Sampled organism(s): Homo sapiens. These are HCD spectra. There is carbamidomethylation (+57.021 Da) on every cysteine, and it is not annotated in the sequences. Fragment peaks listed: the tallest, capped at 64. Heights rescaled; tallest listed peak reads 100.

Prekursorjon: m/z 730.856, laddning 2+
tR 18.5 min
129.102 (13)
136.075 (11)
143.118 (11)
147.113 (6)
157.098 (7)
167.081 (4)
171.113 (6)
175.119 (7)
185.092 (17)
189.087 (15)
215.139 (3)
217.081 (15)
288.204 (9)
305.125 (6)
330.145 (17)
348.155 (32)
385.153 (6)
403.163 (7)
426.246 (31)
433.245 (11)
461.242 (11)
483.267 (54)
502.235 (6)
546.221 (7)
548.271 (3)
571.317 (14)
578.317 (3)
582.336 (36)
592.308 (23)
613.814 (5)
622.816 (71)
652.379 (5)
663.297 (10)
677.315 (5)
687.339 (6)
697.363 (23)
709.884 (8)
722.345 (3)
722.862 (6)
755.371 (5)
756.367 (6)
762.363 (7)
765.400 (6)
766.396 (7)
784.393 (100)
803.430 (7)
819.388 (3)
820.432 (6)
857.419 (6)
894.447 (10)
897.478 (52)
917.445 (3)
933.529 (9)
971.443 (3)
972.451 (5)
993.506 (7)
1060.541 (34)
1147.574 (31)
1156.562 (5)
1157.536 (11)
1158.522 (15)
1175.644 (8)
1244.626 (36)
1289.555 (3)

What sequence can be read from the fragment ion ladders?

The precursor ion at m/z 730.856 carries charge 2+, so its neutral mass is 1459.697 Da.

y ladder as read from the C-terminus, with water plus a proton (19.018) as the base:
y1 175.119: +156.101 = R
y? 426.246: +251.127 = a gap of unknown composition
y? 483.267: +57.021 = G
y? 582.336: +99.069 = V
y? 697.363: +115.027 = D
y? 784.393: +87.030 = S
y? 897.478: +113.085 = L/I
y? 1060.541: +163.063 = Y
y? 1147.574: +87.033 = S
y? 1244.626: +97.052 = P
Taking the last y ion from MH+ leaves 216.08 = possibly D + T, or E + S (order not shown)

The b ions, taken from the N-terminus, build up from a proton (1.007):
b2 217.081: +216.074 = possibly D + T, or E + S (order not shown)
b? 677.315: +460.234 = a gap of unknown composition

From these steps alone: <216.074>PSYLSDVG<251.127>R. Mass does not tell L from I, so L stands for either.

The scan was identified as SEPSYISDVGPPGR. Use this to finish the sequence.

216.074 Da is SE, whose residues add up to 216.075.
251.127 Da is PPG, whose residues add up to 251.127.
The whole peptide comes to 1459.694 Da, against 1459.697 measured.

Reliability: 99%
Fragment matches: 129.102 = int VG-CO; 136.075 = imm Y; 157.098 = int VG; 167.081 = int PS-H2O; 175.119 = y1; 185.092 = int PS; 189.087 = a2; 217.081 = b2; 330.145 = int PSY-H2O; 348.155 = int PSY; 426.246 = y4; 461.242 = int PSYI; 483.267 = y5; 546.221 = b5-H2O; 548.271 = int PSYIS; 582.336 = y6; 613.814 = y12-H2O 2+; 622.816 = y12 2+; 663.297 = int PSYISD; 677.315 = b6; 687.339 = y13 2+; 697.363 = y7; 722.345 = prec-NH3 2+; 784.393 = y8; 897.478 = y9; 1060.541 = y10; 1147.574 = y11; 1244.626 = y12